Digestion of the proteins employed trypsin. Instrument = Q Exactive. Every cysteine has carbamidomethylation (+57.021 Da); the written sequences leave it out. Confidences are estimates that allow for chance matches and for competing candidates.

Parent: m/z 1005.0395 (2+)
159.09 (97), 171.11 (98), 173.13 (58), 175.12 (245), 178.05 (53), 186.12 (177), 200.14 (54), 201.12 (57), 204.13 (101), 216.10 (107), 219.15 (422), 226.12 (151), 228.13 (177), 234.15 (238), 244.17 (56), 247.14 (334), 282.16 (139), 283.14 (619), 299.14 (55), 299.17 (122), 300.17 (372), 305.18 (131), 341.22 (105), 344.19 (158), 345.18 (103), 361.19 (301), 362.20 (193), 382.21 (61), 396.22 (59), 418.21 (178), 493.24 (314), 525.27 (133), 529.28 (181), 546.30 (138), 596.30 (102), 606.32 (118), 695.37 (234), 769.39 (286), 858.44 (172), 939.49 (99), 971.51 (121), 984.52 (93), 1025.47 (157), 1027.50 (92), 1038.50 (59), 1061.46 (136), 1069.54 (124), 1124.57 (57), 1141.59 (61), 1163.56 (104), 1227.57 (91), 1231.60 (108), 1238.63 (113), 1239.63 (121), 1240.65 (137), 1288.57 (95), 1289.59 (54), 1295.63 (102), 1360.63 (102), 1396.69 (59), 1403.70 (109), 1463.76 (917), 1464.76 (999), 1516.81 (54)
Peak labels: y2 +SK at 234.15, y3 +Q at 362.20, y4 +M at 493.24, y5 +I at 606.32, y6 +Y at 769.39, y8 +AV at 939.49, y11 +GIE at 1238.63, y13 +PQ at 1463.76, b2 +FV at 247.14, b3 +N at 361.19, b4 +G at 418.21, b5 +K at 546.30, b11 at 1141.59, b12 +V at 1240.65, b14 +YI at 1516.81, y3-H2O at 344.19, y3-NH3 at 345.18, b5-NH3 at 529.28, b11-NH3 at 1124.57, a2 at 219.15, GI internal at 171.11, GK internal at 186.12, QS internal at 216.10, PQ internal at 226.12, PQG internal at 283.14, QGI internal at 299.17, NGK internal at 300.17, PQGI internal at 396.22, PQGIE internal at 525.27, PQGIEA internal at 596.30, y11+i at 1239.63, y13+i at 1464.76
Leading candidate: FVNGKPQGIEAVYIMQSK - 99%
Calculated mass: 2008.0452 Da | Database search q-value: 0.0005 | Residues the ladder does not order: F1-V2, P6-Q7, G8-E10, S17-K18